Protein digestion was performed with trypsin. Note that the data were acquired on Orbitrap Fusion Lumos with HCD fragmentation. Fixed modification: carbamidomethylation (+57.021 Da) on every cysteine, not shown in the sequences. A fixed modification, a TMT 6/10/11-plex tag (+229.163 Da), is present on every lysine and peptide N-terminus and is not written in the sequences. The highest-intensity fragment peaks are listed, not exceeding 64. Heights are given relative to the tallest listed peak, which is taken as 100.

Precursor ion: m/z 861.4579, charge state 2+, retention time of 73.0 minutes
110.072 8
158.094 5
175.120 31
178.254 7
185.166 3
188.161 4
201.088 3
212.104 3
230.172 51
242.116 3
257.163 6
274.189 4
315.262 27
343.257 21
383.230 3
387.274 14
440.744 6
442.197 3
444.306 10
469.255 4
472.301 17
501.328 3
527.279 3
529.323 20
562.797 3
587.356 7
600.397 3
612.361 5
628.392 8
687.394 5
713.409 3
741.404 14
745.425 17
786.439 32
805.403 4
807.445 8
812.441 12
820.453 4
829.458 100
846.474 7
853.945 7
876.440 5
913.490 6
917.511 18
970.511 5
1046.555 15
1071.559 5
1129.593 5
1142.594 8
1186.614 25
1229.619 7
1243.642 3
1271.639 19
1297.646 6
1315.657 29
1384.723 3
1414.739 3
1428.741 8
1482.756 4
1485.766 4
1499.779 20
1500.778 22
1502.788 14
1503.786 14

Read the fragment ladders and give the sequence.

The neutral mass is 1720.901 Da for the 2+ precursor at m/z 861.4579.

Starting from water plus a proton (19.018), the y series reads from the C-terminus:
y1 175.120: +156.102 = R
y2 274.189: +99.069 = V
y3 387.274: +113.085 = L/I
y5 587.356: +200.082 = a gap that may be A + E (this step gives no order)
y7 745.425: +158.069 = a gap that may be A + S, or G + T (this step gives no order)
y8 846.474: +101.049 = T
y9 917.511: +71.037 = A
y10 1046.555: +129.044 = E
End of the y ladder to MH+: 675.35 = unidentified residues

b series | from N-terminus | start H+ (1.007):
b1 343.257: +342.250 = L/I with the terminal +229.16
b2 472.301: +129.044 = E
b3 529.323: +57.022 = G
b5 805.403: +276.080 = a gap that may be E + M(+15.99) (this step gives no order)
b6 876.440: +71.037 = A

Joining the ladders at b 529.323 and y 1046.555: 147.04 = M(+15.99)

From these steps alone: LEGM(ox)EAT(158.069 Da)(200.082 Da)LVR. L = Leu or Ile.

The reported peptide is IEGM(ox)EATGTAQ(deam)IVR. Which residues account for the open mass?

158.069 = GT (calculated 158.069)
200.082 = AQ(deam) (calculated 200.080)
Whole peptide: calculated 1720.887 Da, measured 1720.901.

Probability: 98%
Marked peaks:
y1-NH3: 158.094
y1: 175.120
internal-EA: 201.088
intact tag: 230.172
y2-NH3: 257.163
y2: 274.189
a1: 315.262
b1: 343.257
y3: 387.274
a2: 444.306
b2: 472.301
a3: 501.328
b3: 529.323
y5: 587.356
b4-CH4SO: 612.361
b5-CH4SO: 741.404
y7: 745.425
b5: 805.403
b6-CH4SO: 812.441
p-CH4SO^2: 829.458
y8: 846.474
b6: 876.440
b7-CH4SO: 913.490
y9: 917.511
b8-CH4SO: 970.511
y10: 1046.555
b9-CH4SO: 1071.559
y11-CH4SO: 1129.593
b10-CH4SO: 1142.594
y12-CH4SO: 1186.614
b11-CH4SO: 1271.639
y13-CH4SO: 1315.657
b12-CH4SO: 1384.723